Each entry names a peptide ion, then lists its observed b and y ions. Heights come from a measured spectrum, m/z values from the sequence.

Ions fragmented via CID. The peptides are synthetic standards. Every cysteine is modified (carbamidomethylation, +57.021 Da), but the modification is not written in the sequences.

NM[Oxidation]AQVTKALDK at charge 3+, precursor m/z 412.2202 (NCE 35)
147.113 3 y1
262.086 15 b2
287.682 2 y5++
333.123 1 b3
338.205 4 y6++
375.224 2 y3
387.740 8 y7++
395.200 10 b7++
430.718 1 b8++
446.261 4 y4
451.769 23 y8++
461.181 2 b4
487.287 100 y9++
544.774 9 b10++
560.250 11 b5
574.356 2 y5

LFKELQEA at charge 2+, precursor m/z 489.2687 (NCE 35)
219.098 13 y2
259.652 3 b4++
261.160 39 b2
316.194 2 b5++
347.156 19 y3
359.193 3 y6++
380.224 5 b6++
389.255 9 b3
432.727 4 y7++
444.745 84 b7++
460.240 8 y4
518.297 6 b4
589.283 13 y5
631.381 28 b5
717.378 100 y6
759.440 55 b6
864.446 15 y7
888.483 3 b7

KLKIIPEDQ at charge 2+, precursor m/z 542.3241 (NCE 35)
242.186 2 b2
262.103 9 y2
370.281 6 b3
411.776 2 b7++
469.289 24 b8++
478.277 5 y8++
483.365 11 b4
488.199 100 y4
596.449 68 b5
601.283 14 y5
693.502 2 b6
714.367 2 y6
822.545 10 b7
842.462 3 y7
937.572 23 b8
955.546 7 y8

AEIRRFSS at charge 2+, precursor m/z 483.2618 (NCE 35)
201.087 2 b2
314.171 4 b3
340.150 10 y3
383.222 100 y6++
387.224 2 b6++
430.741 8 b7++
470.272 1 b4
496.251 2 y4

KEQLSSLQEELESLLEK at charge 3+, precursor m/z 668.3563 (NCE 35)
258.145 10 b2
276.155 12 y2
293.663 4 b5++
295.181 1 y5++
359.703 2 y6++
386.203 4 b3
389.239 30 y3
393.721 8 b7++
416.245 11 y7++
457.751 14 b8++
480.766 6 y8++
499.287 21 b4
502.324 31 y4
522.272 25 b9++
545.287 27 y9++
586.320 69 b5
589.356 84 y5
609.317 42 y10++
643.335 100 b11++
673.352 7 b6
707.857 51 b12++
709.375 19 y12++
718.398 97 y6
751.373 32 b13++
752.891 22 y13++
786.436 34 b7
807.915 26 b14++
809.433 27 y14++
831.482 60 y7
864.457 50 b15++
873.462 10 y15++
914.494 21 b8
928.978 41 b16++
937.983 17 y16++
960.525 25 y8
1043.537 12 b9
1089.567 26 y9
1172.579 6 b10
1217.626 4 y10

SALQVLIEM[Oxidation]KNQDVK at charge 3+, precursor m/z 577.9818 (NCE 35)
246.181 7 y2
272.160 7 b3
400.219 5 b4
439.724 4 y7++
499.287 7 b5
504.245 11 y8++
560.787 18 y9++
565.318 1 b10++
603.310 2 y5
612.372 5 b6
617.329 37 y10++
622.339 2 b11++
666.863 58 y11++
686.369 2 b12++
725.456 7 b7
731.405 73 y6
743.882 9 b13++
787.435 100 y13++
793.416 3 b14++
822.953 3 y14++

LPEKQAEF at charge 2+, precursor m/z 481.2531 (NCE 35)
166.086 13 y1
211.144 3 b2
295.129 2 y2
334.192 2 b6++
340.187 3 b3
376.185 2 y6++
398.714 16 b7++
424.711 100 y7++
468.282 10 b4
596.340 2 b5
622.320 4 y5
667.377 7 b6
751.362 12 y6
796.420 20 b7
848.415 7 y7

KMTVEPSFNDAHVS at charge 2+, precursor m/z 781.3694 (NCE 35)
260.143 1 b2
342.177 3 y3
413.214 5 y4
460.259 3 b4
460.731 2 b8++
528.241 1 y5
589.301 16 b5
642.284 2 y6
679.314 76 b12++
686.354 1 b6
717.322 4 y13++
728.848 100 b13++
773.386 1 b7
876.385 2 y8
920.455 2 b8
973.437 42 y9
1034.498 1 b9
1102.480 9 y10
1149.525 14 b10
1201.548 3 y11
1220.562 15 b11
1302.596 6 y12
1433.637 4 y13

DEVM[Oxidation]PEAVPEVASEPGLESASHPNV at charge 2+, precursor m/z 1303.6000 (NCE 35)
466.241 1 y4
491.181 3 b4
624.310 2 y6
711.342 4 y7
788.313 8 b7
840.385 3 y8
860.413 3 y17++
887.382 39 b8
1009.987 2 y20++
1010.490 2 y10
1058.513 24 y21++
1107.543 57 y11
1113.477 2 b10
1132.031 7 y22++
1181.565 2 y23++
1212.545 10 b11
1236.585 7 y12
1283.582 6 b12
1323.618 11 y13
1370.614 2 b13
1394.655 19 y14
1493.723 5 y15
1499.657 15 b14
1719.818 100 y17
1766.815 1 b17
1818.887 7 y18
1889.924 2 y19
1895.858 1 b18